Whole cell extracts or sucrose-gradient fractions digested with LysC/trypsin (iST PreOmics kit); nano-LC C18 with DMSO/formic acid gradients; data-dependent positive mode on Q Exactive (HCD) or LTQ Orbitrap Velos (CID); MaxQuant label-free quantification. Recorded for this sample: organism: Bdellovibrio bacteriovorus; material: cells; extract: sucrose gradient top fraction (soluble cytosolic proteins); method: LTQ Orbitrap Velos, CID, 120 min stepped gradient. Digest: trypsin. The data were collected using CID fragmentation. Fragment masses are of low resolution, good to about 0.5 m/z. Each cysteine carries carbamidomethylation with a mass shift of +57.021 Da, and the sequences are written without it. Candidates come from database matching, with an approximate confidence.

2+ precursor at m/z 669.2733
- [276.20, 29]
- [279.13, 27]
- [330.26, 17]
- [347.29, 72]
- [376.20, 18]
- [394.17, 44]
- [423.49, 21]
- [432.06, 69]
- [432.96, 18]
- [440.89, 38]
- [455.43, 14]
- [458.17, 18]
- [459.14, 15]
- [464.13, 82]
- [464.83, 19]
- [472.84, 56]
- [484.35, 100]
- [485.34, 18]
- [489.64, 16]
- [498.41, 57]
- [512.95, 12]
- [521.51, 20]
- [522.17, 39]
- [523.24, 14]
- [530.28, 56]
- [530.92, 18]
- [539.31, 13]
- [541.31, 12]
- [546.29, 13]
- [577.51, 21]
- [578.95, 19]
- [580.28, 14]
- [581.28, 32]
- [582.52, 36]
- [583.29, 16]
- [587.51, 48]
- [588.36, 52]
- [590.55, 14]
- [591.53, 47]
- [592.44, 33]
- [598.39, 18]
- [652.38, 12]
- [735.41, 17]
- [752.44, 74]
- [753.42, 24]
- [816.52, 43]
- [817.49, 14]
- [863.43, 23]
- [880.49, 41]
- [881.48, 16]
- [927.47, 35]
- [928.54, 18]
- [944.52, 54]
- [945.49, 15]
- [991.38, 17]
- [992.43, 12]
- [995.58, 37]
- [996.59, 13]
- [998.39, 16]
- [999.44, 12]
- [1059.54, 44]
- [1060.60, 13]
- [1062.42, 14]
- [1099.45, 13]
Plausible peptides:
* M(ox)MDQM(ox)ANHATR	moderate
* MM(ox)DQM(ox)ANHATR	very low
Peak identities, assuming the first:
| m/z | ion |
|---|---|
| 276.20 | y2 |
| 279.13 | b2 |
| 330.26 | y3-NH3 |
| 347.29 | y3 |
| 376.20 | b3-H2O |
| 394.17 | b3 |
| 472.84 | y8^2+ |
| 484.35 | y4 |
| 485.34 | y4 iso1 |
| 522.17 | b4 |
| 523.24 | b4 iso1 |
| 530.28 | y9^2+ |
| 582.52 | b10^2+ |
| 598.39 | y5 |
| 816.52 | y7 |
| 817.49 | y7 iso1 |
| 944.52 | y8 |
| 945.49 | y8 iso1 |
| 991.38 | b8 |
| 992.43 | b8 iso1 |
| 1059.54 | y9 |
| 1060.60 | y9 iso1 |
| 1062.42 | b9 |